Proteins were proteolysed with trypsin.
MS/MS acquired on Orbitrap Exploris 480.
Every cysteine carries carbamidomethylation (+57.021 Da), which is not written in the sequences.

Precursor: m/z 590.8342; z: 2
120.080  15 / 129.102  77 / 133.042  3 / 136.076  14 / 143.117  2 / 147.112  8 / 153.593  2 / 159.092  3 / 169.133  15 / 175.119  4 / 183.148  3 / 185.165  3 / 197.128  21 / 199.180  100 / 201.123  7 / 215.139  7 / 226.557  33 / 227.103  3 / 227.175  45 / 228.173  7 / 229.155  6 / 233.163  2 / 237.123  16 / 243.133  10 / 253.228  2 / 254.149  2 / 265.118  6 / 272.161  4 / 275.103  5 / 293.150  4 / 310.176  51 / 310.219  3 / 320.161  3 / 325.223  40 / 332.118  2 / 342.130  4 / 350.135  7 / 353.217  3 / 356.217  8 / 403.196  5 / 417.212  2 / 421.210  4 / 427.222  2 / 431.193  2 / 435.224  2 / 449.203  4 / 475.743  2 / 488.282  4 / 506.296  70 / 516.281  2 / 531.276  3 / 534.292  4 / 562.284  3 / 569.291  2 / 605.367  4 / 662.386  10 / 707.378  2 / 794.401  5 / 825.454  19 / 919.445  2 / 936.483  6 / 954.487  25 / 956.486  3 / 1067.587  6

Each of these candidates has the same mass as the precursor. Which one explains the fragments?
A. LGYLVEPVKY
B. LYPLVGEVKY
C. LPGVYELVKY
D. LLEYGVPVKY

D, peptide LLEYGVPVKY. Matched b and y ions per candidate: 4 for A, 3 for B, 3 for C and 9 for D.

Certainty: confident, 99%
Peak labels: 136.076: imm Y, 169.133: int. VP-CO, 197.128: int. VP, 199.180: a2, 215.139: int. LE-CO, 227.175: b2, 243.133: int. LE, 254.149: int. GVP, 293.150: y2-NH3, 310.176: y2, 320.161: int. YGV, 325.223: int. PVK, 350.135: int. EYG, 353.217: int. GVPV, 356.217: b3, 417.212: int. YGVP, 449.203: int. EYGV, 506.296: y4, 534.292: y9²⁺, 605.367: y5, 662.386: y6, 825.454: y7, 936.483: y8-H2O, 954.487: y8